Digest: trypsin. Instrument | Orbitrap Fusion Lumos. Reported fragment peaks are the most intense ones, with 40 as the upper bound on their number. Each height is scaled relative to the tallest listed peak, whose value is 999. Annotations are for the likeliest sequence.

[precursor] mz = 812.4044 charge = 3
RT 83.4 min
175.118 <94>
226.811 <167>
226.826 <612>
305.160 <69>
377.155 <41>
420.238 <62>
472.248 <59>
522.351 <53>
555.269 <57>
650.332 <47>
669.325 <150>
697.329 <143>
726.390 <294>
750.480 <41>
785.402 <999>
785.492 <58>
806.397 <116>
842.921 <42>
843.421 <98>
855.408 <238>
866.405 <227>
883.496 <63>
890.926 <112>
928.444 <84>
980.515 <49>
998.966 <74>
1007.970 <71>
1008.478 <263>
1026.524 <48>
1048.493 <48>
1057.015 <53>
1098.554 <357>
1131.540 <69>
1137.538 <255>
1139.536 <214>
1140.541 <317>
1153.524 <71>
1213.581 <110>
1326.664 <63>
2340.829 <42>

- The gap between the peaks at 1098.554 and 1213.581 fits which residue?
  A gap of 115.027 fits aspartate (D), residue mass 115.027.

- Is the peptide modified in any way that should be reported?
  Yes, list a TMTpro tag on the N-terminus.

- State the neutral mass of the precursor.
  2434.191 Da, obtained as 3 × (m/z − 1.00728).

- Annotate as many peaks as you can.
  785.402 y14 2+ | 1098.554 y10 | 726.390 y6 | 1008.478 y18 2+ | 855.408 b13 2+ | 866.405 b5 | 669.325 b9 2+ | 806.397 p-H2O 3+ | 890.926 b14 2+ | 1213.581 y11 | 175.118 y1 | 928.444 y8 | 998.966 b16-H2O 2+ | 1007.970 b16 2+ | 305.160 y2-NH3 | 1326.664 y12 | 420.238 b1 | 472.248 internal DSRL | 555.269 b7 2+ | 650.332 b3 | 842.921 y15 2+

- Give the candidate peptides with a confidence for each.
  (+304.21)-DTETDSRLDGLSDAFSVFR, confident, 99%